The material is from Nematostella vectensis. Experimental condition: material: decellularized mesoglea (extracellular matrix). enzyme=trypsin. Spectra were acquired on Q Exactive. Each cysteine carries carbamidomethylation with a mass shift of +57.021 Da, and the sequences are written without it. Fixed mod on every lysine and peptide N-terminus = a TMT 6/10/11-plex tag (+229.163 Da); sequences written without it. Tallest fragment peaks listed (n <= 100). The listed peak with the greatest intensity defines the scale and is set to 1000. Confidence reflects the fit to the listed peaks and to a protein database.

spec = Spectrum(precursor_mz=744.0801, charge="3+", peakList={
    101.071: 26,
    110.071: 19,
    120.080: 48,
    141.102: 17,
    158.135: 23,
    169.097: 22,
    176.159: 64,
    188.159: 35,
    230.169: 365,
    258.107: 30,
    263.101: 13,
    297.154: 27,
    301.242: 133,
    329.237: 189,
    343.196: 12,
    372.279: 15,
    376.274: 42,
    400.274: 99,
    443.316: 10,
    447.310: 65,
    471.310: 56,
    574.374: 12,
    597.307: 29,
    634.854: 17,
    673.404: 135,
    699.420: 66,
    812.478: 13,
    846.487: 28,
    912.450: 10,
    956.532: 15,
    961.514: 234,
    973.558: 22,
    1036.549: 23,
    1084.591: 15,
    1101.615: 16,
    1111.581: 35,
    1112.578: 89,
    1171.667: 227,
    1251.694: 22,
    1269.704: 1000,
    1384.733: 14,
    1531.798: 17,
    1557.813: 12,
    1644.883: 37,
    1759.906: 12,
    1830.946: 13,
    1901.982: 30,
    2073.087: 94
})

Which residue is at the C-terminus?
Lysine (K).

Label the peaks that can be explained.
{"y1": 376.274, "y2": 447.310, "y4": 673.404, "y7": 973.558, "y8": 1101.615, "y10": 1269.704, "y11": 1384.733, "y12": 1531.798, "y13": 1644.883, "y14": 1759.906, "y15": 1830.946, "y16": 1901.982, "b1": 329.237, "b2": 400.274, "b3": 471.310, "b5": 699.420, "b6": 846.487, "b7": 961.514, "b13": 1557.813, "y5-NH3": 812.478, "y7-NH3": 956.532, "y8-NH3": 1084.591, "y10-H2O": 1251.694, "a1": 301.242, "a2": 372.279, "a3": 443.316, "int. PA-CO": 141.102, "int. PA": 169.097, "int. AAD": 258.107, "int. FD": 263.101, "int. PAQ": 297.154, "int. PAQGSR": 597.307, "immonium Q": 101.071, "immonium F": 120.080, "intact tag": 230.169}

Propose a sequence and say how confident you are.
VAADIFDPAQGSRPEAK - 99%

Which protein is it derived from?
VWFA domain-containing protein (NEMVEDRAFT_v1g207953, A7S7E3), residues 8614 to 8630.

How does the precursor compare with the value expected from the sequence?
The error is +1.1 ppm relative to the theoretical m/z of 744.0793.

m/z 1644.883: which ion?
The identity of the m/z 1644.883 peak is y13: the last 13 residues (IFDPAQGSRPEAK), charge 1+.